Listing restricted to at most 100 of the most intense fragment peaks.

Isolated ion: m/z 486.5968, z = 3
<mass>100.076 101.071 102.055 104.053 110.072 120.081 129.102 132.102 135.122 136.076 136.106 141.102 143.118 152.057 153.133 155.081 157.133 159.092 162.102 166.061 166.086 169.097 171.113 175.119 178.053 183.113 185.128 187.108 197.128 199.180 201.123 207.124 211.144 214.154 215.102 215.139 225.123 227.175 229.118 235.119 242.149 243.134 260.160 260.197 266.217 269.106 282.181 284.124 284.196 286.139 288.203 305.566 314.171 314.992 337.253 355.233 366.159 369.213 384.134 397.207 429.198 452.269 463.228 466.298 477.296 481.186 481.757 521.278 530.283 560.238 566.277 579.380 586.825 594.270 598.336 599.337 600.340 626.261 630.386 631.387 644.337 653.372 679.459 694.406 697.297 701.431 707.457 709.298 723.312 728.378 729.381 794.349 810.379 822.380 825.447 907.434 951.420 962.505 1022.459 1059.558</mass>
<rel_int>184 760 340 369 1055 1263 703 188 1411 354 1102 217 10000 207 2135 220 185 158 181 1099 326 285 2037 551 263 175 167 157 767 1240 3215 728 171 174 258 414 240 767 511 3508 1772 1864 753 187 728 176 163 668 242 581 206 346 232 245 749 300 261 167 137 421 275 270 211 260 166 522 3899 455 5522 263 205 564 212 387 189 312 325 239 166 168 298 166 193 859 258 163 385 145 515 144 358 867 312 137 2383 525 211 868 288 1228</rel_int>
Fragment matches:
102.055,imm(E)
104.053,imm(M)
110.072,imm(H)
135.122,y1-H2O+
136.106,y1-NH3+
143.118,a2+
153.133,y1+
157.133,int. AL-CO
171.113,b2+
185.128,int. AL
187.108,int. VD-CO
201.123,int. DI-CO
207.124,int. PH-CO
211.144,int. IP
215.102,int. VD
215.139,int. IE-CO
225.123,int. IE-H2O
229.118,int. DI
235.119,int. PH
243.134,int. IE
266.217,y2+
269.106,int. HM
286.139,b3+
314.171,int. IEA
337.253,y3+
366.159,int. PHM
384.134,int. HMD
429.198,int. DIEA
463.228,int. DIPH
466.298,y4+
481.186,int. PHMD
481.757,y8++
521.278,y9-H2O++
530.283,y9++
579.380,y5+
586.825,y10++
594.270,int. PHMDI
644.337,y11++
694.406,y6+
723.312,int. PHMDIE
825.447,y7+
962.505,y8+
1059.558,y9+
Possible identities:
#1 AVDIPHMDIEALK[Label:13C(6)] - 0.99
Mods: a heavy SILAC label on K13
Molecular formula: C58[13C]6H106N16O20S
Calculated mass: 1456.7691 Da
Share of listed intensity explained: 70%
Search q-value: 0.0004
Organism: Mus musculus
Precursor neutral mass: 1456.769 Da
Residues the ladder does not order: A1-V2

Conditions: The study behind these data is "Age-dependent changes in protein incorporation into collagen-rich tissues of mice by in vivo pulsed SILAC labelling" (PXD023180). Sample origin: Mus musculus. Protease: trypsin. MS2 fragmentation method: HCD.